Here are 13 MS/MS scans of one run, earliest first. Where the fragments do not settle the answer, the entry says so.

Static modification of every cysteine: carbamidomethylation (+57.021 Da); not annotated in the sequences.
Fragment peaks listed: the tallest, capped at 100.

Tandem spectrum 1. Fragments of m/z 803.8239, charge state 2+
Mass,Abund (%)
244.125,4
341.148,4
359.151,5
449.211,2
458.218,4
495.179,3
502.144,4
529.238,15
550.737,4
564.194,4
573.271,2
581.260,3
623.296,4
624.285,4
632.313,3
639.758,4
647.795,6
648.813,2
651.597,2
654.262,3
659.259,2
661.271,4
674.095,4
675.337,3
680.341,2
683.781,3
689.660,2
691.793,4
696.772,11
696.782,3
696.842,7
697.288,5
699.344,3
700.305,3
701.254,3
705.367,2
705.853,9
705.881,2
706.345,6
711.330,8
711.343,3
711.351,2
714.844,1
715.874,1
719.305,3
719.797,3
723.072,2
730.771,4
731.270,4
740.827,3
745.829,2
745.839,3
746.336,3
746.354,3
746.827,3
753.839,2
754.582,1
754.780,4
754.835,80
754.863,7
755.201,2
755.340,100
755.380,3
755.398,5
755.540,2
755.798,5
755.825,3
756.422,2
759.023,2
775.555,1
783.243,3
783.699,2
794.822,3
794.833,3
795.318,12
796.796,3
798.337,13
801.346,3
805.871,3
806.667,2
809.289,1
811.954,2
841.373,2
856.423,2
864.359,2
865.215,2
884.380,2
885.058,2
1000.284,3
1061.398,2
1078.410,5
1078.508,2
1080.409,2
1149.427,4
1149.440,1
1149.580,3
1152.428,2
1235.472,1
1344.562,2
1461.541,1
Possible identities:
  VDDKPSS(ph)PGDSS(ph)KK (confidence 45%)
  VDDKPSS(ph)PGDS(ph)SKK (confidence 25%)
  VDDKPS(ph)SPGDSS(ph)KK (confidence 10%)
  VDDKPS(ph)SPGDS(ph)SKK (confidence 5%)
The doubt is over which residue is modified.
Source protein: Chromobox protein homolog 8 (CBX8, Q9HC52)
Peak labels, taking the likeliest candidate: precursor-H3PO4(2+) 13C at 755.34, precursor-H3PO4(2+) at 754.84, y4 at 529.24, y7 at 798.34, precursor-NH3(2+) at 795.32, y12(2+) at 696.77, b7-H3PO4 at 711.33, y12-H3PO4(2+) at 647.80, b10 at 1078.41, y10 at 1149.43, b13(2+) 13C at 731.27, b4 at 458.22, b13(2+) at 730.77, precursor-H2O(2+) at 794.82, b10-NH3 at 1061.40

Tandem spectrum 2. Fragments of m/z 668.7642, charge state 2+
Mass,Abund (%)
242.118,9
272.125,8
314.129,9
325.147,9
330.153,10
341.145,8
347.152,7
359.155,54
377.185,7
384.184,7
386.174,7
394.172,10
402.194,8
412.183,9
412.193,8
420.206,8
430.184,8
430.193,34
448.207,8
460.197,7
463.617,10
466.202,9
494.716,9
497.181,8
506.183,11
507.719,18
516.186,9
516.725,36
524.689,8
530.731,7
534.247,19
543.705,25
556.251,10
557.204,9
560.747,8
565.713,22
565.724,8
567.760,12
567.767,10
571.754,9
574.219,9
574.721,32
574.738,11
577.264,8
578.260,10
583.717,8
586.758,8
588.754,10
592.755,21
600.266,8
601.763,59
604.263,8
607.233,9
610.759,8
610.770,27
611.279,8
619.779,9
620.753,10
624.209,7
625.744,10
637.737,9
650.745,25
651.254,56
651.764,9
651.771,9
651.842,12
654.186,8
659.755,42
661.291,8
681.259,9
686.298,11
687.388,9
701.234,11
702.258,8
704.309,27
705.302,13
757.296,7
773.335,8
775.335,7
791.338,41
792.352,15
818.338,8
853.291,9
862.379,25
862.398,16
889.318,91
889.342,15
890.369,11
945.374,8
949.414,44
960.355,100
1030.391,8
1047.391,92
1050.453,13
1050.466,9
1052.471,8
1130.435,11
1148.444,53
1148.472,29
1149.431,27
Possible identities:
  STTSASTS(ph)EEEK (confidence 80%)
  STTSAST(ph)SEEEK (confidence 20%)
The doubt is over which residue is modified.
Source protein: NF-kappa-B-activating protein (NKAP, Q8N5F7)
Peak labels, taking the likeliest candidate: y8 at 960.36, y9 at 1047.39, y7 at 889.32, b4-H2O at 359.16, y10 at 1148.44, y9-H3PO4 at 949.41, precursor-H2O(2+) at 659.76, y7-H3PO4 at 791.34, b5-H2O at 430.19, y10(2+) at 574.72, y6-H3PO4 at 704.31, y8-H3PO4 at 862.38, y10-H2O(2+) at 565.71, y4 at 534.25, y10-H3PO4 at 1050.45, b8-H3PO4 at 705.30, y10-H2O at 1130.44, y5 at 701.23, precursor-H3PO4(2+) at 619.78, b3-H2O at 272.13, b5 at 448.21

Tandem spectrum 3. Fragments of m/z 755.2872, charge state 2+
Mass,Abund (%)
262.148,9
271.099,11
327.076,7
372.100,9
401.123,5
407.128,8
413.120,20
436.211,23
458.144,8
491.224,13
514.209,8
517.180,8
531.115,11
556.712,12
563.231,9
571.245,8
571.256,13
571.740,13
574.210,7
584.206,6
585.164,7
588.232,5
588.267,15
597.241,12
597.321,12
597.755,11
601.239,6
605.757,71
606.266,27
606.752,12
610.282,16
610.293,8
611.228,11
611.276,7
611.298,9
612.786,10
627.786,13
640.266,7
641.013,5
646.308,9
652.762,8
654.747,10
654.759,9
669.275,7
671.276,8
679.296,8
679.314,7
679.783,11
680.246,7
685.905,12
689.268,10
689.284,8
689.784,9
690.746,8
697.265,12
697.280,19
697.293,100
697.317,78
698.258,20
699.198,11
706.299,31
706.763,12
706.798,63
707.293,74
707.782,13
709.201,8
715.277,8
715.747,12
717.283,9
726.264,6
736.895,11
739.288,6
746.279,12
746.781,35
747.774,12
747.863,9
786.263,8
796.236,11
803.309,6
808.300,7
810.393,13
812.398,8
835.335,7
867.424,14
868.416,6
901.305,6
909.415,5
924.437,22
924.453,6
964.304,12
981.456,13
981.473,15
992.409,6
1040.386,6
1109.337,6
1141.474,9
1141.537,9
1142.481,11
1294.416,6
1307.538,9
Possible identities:
  NSS(ph)CGGGISSSSSSR (confidence 90%)
  NS(ph)SCGGGISSSSSSR (confidence 5%)
The doubt is over which residue is modified.
Source protein: Oxysterol-binding protein-related protein 11 (OSBPL11, Q9BXB4)
Peak labels, taking the likeliest candidate: y7 at 697.32, y13-H3PO4(2+) at 605.76, precursor-NH3(2+) at 746.78, precursor-H3PO4(2+) at 706.30, y4 at 436.21, y10 at 924.44, y14(2+) at 698.26, y6 at 610.28, y9 at 867.42, y11(2+) at 491.22, y11 at 981.46, y8 at 810.39, precursor-H2O(2+) at 746.28, y12 13C at 1142.48, b8-NH3 at 796.24, b3-H3PO4 at 271.10, y14-H2O(2+) at 689.27, y13(2+) at 654.75, y2 at 262.15, y12 at 1141.47, y7-H2O at 679.30, y12(2+) at 571.25, b8-H3PO4 at 715.28

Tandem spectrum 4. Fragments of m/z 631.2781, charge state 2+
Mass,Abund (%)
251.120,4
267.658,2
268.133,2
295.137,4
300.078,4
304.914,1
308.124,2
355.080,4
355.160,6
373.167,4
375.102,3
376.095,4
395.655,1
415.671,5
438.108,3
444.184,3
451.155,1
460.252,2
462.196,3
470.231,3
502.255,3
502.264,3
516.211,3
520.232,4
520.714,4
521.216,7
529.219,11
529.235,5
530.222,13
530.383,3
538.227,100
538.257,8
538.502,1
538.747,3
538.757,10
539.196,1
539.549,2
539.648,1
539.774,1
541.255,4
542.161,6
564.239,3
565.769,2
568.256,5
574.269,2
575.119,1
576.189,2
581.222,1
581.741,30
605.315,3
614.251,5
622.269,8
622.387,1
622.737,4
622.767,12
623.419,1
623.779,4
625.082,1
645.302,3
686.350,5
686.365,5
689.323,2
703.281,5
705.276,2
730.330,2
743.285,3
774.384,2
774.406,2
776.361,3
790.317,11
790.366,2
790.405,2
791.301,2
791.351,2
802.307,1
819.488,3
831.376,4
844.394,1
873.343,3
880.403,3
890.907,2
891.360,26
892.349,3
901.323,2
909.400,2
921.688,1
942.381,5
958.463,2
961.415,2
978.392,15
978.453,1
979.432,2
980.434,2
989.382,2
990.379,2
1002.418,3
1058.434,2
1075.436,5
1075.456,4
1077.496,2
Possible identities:
  VSPSTSY(ph)TPSR (confidence 99%)
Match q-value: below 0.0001
Source protein: Mini-chromosome maintenance complex-binding protein (MCMBP, Q9BTE3)
Peak labels: y9(2+) at 538.23, y10(2+) at 581.74, y7 at 891.36, y8 at 978.39, precursor-NH3(2+) at 622.77, y6 at 790.32, y9-H2O(2+) at 529.22, precursor-H2O(2+) at 622.27, y9 at 1075.44, y5 at 703.28, b6-H2O at 541.26, y7-H2O at 873.34, y4 at 460.25, y9-NH3 at 1058.43, b7 at 802.31, y6(2+) at 395.66

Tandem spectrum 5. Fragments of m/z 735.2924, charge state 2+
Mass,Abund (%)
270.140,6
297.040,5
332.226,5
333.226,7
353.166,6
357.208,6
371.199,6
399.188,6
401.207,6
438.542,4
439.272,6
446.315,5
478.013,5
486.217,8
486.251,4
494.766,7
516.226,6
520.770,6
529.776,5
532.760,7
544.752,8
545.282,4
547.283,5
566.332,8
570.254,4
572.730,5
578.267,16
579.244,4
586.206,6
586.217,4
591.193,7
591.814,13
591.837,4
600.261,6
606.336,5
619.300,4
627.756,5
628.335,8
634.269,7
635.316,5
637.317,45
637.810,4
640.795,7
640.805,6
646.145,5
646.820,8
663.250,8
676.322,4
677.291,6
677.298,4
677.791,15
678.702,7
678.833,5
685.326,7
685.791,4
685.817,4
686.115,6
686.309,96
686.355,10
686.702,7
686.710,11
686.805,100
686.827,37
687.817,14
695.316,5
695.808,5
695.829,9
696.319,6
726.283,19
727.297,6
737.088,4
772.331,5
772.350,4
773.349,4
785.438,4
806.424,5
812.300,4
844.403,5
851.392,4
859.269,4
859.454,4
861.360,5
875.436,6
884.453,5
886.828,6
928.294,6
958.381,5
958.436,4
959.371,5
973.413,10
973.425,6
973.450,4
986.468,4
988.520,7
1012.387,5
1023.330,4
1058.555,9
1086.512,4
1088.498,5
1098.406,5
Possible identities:
  SES(ph)LSNCS(ph)IGKK (confidence 50%)
  SES(ph)LS(ph)NCSIGKK (confidence 40%)
  S(ph)ESLSNCS(ph)IGKK (confidence 5%)
The doubt is over which residue is modified.
Source protein: Ankyrin repeat and SAM domain-containing protein 1A (ANKS1A, Q92625)
Peak labels, taking the likeliest candidate: precursor-H3PO4(2+) at 686.31, precursor-H2O(2+) at 726.28, y10-H3PO4(2+) at 578.27, y8 at 973.41, b5-H3PO4 at 486.22, y9-H3PO4 at 988.52, y9-H3PO4(2+) at 494.77, y8-H3PO4 at 875.44, b6-H3PO4 at 600.26, b4-H3PO4 at 399.19, y3 at 332.23, y9 at 1086.51, y6 at 772.35

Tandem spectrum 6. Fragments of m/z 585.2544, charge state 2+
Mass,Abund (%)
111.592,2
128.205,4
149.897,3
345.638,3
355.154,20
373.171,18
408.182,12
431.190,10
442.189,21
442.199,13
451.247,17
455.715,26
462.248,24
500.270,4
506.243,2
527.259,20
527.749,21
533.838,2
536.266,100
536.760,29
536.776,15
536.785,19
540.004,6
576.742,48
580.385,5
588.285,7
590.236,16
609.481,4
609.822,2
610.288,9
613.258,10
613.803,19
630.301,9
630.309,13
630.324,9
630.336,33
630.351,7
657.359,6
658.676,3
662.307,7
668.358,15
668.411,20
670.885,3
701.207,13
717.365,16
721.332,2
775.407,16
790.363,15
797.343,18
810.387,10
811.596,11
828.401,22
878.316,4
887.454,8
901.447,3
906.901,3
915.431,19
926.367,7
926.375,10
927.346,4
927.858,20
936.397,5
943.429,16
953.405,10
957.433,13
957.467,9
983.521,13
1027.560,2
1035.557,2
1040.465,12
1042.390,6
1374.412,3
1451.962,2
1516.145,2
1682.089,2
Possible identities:
  KDES(ph)PATWR (confidence 99%)
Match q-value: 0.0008
Source protein: Protein phosphatase 1 regulatory subunit 12A (PPP1R12A, O14974)
Peak labels: precursor-H3PO4(2+) at 536.27, precursor-NH3(2+) at 576.74, y5 at 630.34, y3 at 462.25, y7-H3PO4 at 828.40, b4-H3PO4 at 442.19, b3-H2O at 355.15, y6 at 797.34, b3 at 373.17, y8-H3PO4 at 943.43, y7 at 926.38, b6-H3PO4 at 610.29

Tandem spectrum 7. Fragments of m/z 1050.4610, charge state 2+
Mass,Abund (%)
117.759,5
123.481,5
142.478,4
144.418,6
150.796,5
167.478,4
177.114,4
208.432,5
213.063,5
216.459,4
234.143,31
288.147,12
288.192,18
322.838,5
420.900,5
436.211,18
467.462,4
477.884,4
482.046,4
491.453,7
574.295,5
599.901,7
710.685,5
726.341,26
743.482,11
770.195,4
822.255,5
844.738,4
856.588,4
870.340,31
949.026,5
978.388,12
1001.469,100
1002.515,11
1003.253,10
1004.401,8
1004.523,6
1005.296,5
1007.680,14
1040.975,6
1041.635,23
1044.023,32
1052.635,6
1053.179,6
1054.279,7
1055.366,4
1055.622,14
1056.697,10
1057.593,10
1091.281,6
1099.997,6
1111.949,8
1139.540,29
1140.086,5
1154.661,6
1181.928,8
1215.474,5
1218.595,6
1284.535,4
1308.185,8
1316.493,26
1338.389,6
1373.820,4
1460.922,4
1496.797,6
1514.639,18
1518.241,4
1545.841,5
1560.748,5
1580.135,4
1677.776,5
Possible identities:
  MRPNSNT(ph)PVNETATASDSK (confidence 60%)
  MRPNS(ph)NTPVNETATASDSK (confidence 25%)
The doubt is over which residue is modified.
Peak labels, taking the likeliest candidate: precursor-H3PO4(2+) at 1001.47, y2 at 234.14, y4 at 436.21, y14 at 1514.64, b8 at 978.39, b2 at 288.15

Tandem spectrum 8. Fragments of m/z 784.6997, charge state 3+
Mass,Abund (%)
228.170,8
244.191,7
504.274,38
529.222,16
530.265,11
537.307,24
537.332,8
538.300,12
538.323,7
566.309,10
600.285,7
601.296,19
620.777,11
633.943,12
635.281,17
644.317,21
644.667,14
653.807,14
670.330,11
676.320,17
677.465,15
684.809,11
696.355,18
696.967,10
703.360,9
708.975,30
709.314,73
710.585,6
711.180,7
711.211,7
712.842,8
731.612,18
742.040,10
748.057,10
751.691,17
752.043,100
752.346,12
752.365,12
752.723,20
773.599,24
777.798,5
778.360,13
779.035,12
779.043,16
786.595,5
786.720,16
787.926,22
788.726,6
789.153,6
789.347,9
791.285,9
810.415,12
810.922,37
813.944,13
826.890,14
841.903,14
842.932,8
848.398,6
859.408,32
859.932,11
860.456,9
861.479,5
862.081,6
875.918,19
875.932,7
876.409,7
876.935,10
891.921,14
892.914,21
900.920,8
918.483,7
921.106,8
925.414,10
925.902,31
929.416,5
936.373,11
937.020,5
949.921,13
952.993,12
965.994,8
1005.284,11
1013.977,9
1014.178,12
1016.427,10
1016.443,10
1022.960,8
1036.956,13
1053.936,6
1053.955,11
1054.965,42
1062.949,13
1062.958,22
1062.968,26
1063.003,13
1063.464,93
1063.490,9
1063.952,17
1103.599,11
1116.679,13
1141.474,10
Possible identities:
  VKPET(ph)PPRQS(ph)HSGSISPYPK (confidence 35%)
  VKPET(ph)PPRQSHSGSIS(ph)PYPK (confidence 25%)
  VKPET(ph)PPRQSHS(ph)GSISPYPK (confidence 15%)
  VKPET(ph)PPRQSHSGS(ph)ISPYPK (confidence 10%)
The doubt is over which residue is modified.
Source protein: Serine/arginine repetitive matrix protein 2 (SRRM2, Q9UQ35)
Peak labels, taking the likeliest candidate: precursor-H3PO4(3+) at 752.04, b11(2+) at 709.31, b18(2+) at 1054.97, y4 at 504.27, y15(2+) at 859.41, y18(3+) at 708.98, b5-H3PO4 at 537.31, y18(2+) at 1062.96, b16-H3PO4(2+) at 875.92, b5 at 635.28, y16(2+) at 949.92, precursor-NH3(3+) at 779.04, y15-H3PO4(2+) at 810.42, y18-H2O(2+) at 1053.96, y18-H3PO4(2+) at 1013.98, b2 at 228.17, y16-H3PO4(2+) at 900.92

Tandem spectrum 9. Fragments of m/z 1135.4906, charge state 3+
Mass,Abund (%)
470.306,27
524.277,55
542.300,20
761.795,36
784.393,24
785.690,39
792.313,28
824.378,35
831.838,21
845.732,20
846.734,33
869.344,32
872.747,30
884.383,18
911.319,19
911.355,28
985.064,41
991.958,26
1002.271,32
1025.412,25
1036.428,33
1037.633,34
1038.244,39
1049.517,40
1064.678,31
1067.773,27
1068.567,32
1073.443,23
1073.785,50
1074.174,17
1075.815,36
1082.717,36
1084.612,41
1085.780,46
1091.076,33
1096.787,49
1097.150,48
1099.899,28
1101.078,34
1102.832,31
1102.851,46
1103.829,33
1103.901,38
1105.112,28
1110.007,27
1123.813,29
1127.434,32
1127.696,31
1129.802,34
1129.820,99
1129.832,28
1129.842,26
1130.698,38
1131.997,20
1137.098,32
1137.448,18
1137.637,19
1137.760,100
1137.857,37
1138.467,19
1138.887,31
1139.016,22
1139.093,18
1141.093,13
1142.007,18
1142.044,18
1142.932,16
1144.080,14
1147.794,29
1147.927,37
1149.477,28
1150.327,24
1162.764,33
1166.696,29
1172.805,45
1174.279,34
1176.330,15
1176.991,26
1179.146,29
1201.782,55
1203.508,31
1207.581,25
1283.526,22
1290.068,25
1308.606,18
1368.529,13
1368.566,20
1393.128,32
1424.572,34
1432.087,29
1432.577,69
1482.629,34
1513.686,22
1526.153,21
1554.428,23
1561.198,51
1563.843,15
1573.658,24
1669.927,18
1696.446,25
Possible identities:
  NAVASVQNGPGGGPSSSSIGSASKSDES(ph)STEETDK (confidence 25%)
  NAVASVQNGPGGGPSSSSIGSASKSDESS(ph)TEETDK (confidence 15%)
  NAVASVQNGPGGGPSSSSIGSASKS(ph)DESSTEETDK (confidence 5%)
  NAVASVQNGPGGGPSSSSIGSASKSDESST(ph)EETDK (confidence 5%)
The doubt is over which residue is modified.
Peak labels, taking the likeliest candidate: precursor-NH3(3+) at 1129.82, y29(2+) 13C at 1432.58, b6-H2O at 524.28, y33-H3PO4(2+) at 1561.20, b24(2+) at 1049.52, y13(2+) at 761.80, b9-NH3 at 824.38, y16(2+) at 869.34, precursor-H3PO4(3+) at 1102.83, y29(2+) at 1432.09, y23(2+) at 1176.99, b28-NH3(2+) at 1290.07, b8 at 784.39, y15-H2O(2+) at 831.84, b6 at 542.30, b26-NH3(2+) at 1142.04

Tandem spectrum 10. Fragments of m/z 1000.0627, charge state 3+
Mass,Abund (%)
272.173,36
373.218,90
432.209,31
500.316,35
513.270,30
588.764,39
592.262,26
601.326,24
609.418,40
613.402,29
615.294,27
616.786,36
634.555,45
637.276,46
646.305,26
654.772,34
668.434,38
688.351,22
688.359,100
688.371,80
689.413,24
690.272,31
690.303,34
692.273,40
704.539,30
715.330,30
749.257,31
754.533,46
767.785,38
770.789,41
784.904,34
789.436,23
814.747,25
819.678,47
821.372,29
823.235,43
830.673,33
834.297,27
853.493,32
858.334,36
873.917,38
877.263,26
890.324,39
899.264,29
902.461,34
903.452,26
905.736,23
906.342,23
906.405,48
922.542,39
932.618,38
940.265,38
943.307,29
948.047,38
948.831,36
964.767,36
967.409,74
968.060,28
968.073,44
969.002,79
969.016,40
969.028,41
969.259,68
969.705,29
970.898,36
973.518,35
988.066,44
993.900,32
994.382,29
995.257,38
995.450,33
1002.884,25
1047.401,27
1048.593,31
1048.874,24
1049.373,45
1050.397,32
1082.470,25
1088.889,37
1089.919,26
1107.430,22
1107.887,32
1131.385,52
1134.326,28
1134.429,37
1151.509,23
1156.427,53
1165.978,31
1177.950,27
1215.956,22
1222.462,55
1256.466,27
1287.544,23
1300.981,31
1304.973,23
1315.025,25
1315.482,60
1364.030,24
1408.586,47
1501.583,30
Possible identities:
  VTSPSSSSSSSSSDSES(ph)DDEADVSEVTPR (confidence 55%)
  VTSPSSSSSSSSSDS(ph)ESDDEADVSEVTPR (confidence 15%)
  VTSPSSSSSSSSS(ph)DSESDDEADVSEVTPR (confidence 5%)
  VTSPSSSSSSSS(ph)SDSESDDEADVSEVTPR (confidence 5%)
The doubt is over which residue is modified.
Source protein: Isoform 2 of NADH dehydrogenase [ubiquinone] flavoprotein 3, mitochondrial (NDUFV3, P56181-2)
Peak labels, taking the likeliest candidate: y6 at 688.36, y3 at 373.22, precursor-H3PO4(3+) at 967.41, y2 at 272.17, y15(2+) at 858.33, y8 at 902.46, b8-H2O at 715.33, precursor-NH3(3+) at 994.38, y20(2+) at 1089.92, b7 at 646.31, y18(2+) at 1002.88, y5 at 601.33

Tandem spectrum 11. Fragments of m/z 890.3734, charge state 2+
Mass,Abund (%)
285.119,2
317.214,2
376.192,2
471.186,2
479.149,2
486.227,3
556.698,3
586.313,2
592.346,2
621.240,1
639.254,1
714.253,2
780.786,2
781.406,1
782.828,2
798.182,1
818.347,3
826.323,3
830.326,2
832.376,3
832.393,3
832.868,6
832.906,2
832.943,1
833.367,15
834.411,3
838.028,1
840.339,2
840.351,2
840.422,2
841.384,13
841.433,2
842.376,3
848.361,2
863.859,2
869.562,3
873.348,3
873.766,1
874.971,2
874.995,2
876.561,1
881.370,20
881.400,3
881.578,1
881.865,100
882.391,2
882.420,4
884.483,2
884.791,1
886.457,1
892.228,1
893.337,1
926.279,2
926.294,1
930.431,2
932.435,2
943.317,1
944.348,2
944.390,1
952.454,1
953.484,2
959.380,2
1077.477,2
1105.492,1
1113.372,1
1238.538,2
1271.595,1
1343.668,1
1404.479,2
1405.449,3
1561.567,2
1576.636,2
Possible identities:
  QSS(ph)SSRDDNMFQIGK (confidence 55%)
  QSSSS(ph)RDDNMFQIGK (confidence 20%)
  QSSS(ph)SRDDNMFQIGK (confidence 20%)
The doubt is over which residue is modified.
Source protein: Activated RNA polymerase II transcriptional coactivator p15 (SUB1, P53999)
Peak labels, taking the likeliest candidate: precursor-NH3(2+) at 881.87, precursor-H2O(2+) at 881.37, precursor-H3PO4(2+) at 841.38, b3-H3PO4 at 285.12, y13(2+) at 782.83, y5 at 592.35, b9-H3PO4 at 959.38, y3 at 317.21, y8 at 952.45, b8 at 943.32, b8-NH3 at 926.29

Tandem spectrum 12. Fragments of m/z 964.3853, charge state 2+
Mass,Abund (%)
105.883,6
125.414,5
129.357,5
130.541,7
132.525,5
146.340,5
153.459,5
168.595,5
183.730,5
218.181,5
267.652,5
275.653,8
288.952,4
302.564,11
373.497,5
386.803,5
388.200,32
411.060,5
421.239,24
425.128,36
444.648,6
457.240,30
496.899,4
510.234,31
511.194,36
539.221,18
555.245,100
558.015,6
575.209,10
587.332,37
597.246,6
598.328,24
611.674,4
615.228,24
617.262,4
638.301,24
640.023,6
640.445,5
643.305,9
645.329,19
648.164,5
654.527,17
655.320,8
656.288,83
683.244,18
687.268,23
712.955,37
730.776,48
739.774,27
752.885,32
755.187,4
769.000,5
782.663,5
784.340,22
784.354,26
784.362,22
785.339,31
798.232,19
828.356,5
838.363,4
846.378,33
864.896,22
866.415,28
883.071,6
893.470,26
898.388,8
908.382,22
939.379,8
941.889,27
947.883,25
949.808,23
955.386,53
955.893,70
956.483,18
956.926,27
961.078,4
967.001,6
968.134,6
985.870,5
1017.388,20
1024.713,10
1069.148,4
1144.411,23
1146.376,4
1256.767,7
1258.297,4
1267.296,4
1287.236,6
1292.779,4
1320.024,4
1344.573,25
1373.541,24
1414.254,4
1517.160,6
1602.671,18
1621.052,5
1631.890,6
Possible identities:
  NPDDITQEEY(ph)GEFYK (confidence 90%)
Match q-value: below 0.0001
Source protein: Heat shock protein HSP 90-beta (HSP90AB1, P08238)
Peak labels: b5 at 555.25, b6 at 656.29, precursor-H2O(2+) 13C at 955.89, precursor-H2O(2+) at 955.39, b4-NH3 at 425.13, y3 at 457.24, b7 at 784.35, y10 at 1373.54, y10(2+) at 687.27, y8 at 1144.41, y5 at 643.31

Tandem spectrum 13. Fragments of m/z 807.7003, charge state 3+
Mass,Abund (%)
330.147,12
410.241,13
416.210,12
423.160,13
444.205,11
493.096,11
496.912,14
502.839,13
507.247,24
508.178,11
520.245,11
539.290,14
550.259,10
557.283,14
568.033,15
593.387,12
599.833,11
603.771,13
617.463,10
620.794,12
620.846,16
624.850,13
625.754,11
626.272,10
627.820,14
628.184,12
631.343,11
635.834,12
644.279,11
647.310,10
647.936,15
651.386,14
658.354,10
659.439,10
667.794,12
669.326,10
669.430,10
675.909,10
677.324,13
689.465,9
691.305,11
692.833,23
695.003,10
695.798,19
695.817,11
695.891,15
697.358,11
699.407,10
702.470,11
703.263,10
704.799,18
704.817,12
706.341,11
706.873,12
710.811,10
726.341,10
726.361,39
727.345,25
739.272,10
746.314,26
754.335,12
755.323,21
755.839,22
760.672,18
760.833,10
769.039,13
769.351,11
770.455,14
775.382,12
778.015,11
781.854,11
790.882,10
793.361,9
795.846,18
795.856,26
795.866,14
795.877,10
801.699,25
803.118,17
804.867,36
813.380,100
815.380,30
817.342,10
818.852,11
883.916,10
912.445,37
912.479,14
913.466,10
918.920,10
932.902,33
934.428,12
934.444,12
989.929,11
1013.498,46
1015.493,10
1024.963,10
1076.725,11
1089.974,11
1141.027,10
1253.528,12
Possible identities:
  AATEALGEKS(ph)PDSATVSGYDIMK (confidence 75%)
  AATEALGEKSPDS(ph)ATVSGYDIMK (confidence 15%)
The doubt is over which residue is modified.
Source protein: Myosin phosphatase Rho-interacting protein (MPRIP, Q6WCQ1)
Peak labels, taking the likeliest candidate: y7 at 813.38, y9 at 1013.50, y8 at 912.45, b16(2+) at 804.87, y17(2+) at 932.90, b16-H2O(2+) at 795.86, b15-H2O(2+) at 746.31, precursor-H2O(3+) at 801.70, y9(2+) at 507.25, b15(2+) at 755.32, b14-H2O(2+) at 695.80, b14(2+) at 704.80, b6 at 557.28, b6-H2O at 539.29, a5 at 416.21, internal KS(ph)PD at 508.18, b15-H3PO4(2+) at 706.34, b5 at 444.21, y5 at 669.33, y19(2+) at 1024.96, y6 at 726.34, y15-H3PO4(2+) at 790.88, y17-H3PO4(2+) at 883.92

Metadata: The specimen is from Homo sapiens. Recorded for this sample: strain: HEK293T; material: cell lysate; extract: TiO2 phosphopeptide enrichment. The peptides result from digestion with trypsin.